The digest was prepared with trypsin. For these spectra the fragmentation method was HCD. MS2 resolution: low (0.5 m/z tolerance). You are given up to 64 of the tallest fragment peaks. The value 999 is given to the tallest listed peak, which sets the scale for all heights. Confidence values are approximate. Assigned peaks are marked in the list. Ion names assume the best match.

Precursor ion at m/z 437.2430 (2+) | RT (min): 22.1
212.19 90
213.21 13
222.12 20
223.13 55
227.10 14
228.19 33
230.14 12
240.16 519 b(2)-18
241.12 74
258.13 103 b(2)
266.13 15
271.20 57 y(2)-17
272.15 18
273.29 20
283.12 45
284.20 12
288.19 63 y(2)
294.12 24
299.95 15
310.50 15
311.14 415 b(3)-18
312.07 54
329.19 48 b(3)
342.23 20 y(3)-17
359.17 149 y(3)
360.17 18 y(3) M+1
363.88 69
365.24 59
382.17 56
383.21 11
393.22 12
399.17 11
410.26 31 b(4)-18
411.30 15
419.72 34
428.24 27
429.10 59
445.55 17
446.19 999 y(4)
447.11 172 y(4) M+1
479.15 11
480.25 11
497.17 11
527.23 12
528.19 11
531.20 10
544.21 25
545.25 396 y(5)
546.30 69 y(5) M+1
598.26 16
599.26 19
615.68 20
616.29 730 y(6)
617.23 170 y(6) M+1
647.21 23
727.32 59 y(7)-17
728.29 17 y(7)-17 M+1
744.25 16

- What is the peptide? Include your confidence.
  EQAVSALR 99%

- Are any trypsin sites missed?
  None were missed.